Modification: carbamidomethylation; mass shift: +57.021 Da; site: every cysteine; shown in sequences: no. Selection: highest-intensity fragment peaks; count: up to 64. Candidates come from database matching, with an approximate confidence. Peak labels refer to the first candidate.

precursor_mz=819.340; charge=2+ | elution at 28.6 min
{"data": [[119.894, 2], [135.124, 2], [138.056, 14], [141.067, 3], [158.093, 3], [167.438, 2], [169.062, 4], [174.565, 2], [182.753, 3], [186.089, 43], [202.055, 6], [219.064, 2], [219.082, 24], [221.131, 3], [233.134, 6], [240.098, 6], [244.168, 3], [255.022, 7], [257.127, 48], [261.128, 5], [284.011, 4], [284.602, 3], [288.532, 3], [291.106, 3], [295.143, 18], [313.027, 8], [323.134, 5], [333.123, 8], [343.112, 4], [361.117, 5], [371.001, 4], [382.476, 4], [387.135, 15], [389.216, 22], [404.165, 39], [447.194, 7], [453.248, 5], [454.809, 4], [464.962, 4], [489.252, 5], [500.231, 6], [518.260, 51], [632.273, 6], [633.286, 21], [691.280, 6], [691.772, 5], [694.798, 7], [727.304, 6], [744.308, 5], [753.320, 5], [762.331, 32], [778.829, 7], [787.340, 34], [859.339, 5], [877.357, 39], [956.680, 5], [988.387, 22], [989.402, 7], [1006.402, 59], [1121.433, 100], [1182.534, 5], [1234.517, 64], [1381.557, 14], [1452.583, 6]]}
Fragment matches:
| m/z | ion |
|---|---|
| 389.22 | y_3 +RVD |
| 518.26 | y_4 +E |
| 633.29 | y_5 +D |
| 762.33 | y_6 +E |
| 877.36 | y_7 +D |
| 1006.40 | y_8 +E |
| 1121.43 | y_9 +D |
| 1234.52 | y_10 +L |
| 1381.56 | y_11 +M(ox) |
| 691.28 | y_11++ |
| 1452.58 | y_12 +A |
| 186.09 | b_2 +AN |
| 257.13 | b_3 +A |
| 404.17 | b_4 +M(ox) |
| 632.27 | b_6 +LD |
| 859.34 | y_7-H2O |
| 988.39 | y_8-H2O |
| 169.06 | b_2-NH3 |
| 240.10 | b_3-NH3 |
| 387.14 | b_4-NH3 |
| 453.25 | b_5-CH4SO |
| 158.09 | a_2 |
| 787.34 | prec-CH4SO++ |
| 219.08 | internal AM(ox) |
| 233.13 | internal M(ox)L-CO |
| 261.13 | internal M(ox)L |
| 333.12 | internal NAM(ox) |
| 447.19 | internal AM(ox)LD |
First choice: ANAM(ox)LDEDEDERVD
Confidence: 0.99
Molecular formula: C63H100N18O31S
Share of listed intensity explained: 79%
Backbone bonds with an ion: 10 of 13
Protein's organism: Homo sapiens
Order not fixed by the main ion series: A1-N2, R12-D14

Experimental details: The sample material stems from Homo sapiens. Fragmentation was done with HCD.